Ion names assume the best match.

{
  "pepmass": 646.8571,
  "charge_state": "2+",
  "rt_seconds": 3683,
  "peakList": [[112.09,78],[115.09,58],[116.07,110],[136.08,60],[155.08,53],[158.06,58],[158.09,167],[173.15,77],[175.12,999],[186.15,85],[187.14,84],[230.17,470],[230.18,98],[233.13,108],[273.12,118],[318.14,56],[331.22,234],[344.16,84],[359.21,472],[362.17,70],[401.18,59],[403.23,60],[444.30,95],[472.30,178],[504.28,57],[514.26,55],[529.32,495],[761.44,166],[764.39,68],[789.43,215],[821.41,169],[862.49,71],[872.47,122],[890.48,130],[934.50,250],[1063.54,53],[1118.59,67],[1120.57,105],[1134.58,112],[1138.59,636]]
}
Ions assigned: 112.09 (imm(R-17)), 136.08 (imm(Y)), 155.08 (int(GP)), 158.09 (y1-17), 175.12 (y1), 230.17 (whole tag), 273.12 (y2-17), 318.14 (int(GPY)), 331.22 (a1), 344.16 (int(PYT-18)), 359.21 (b1), 362.17 (int(PYT)), 403.23 (y3), 444.30 (a2), 472.30 (b2), 504.28 (y4), 529.32 (b3), 761.44 (a5), 764.39 (y6), 789.43 (b5), 821.41 (y7), 862.49 (a6), 872.47 (b6-18), 890.48 (b6), 934.50 (y8), 1118.59 (b8)
Leading candidate: (tmt)-ELGPYTLDR
How sure: 99%
PTMs: a TMT 6/10/11-plex tag on the N-terminus; Calculated monoisotopic mass: 1291.6975 Da; Error: +1.7 ppm; Matched intensity: 75%; From protein: Mucin-16 (MUC16, Q8WXI7); Measured neutral mass: 1291.700 Da

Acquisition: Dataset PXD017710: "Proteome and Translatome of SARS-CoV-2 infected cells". The sample is from Homo sapiens. The peptides come from proteins digested with trypsin. Precursors were fragmented using HCD; instrument: Q Exactive HF.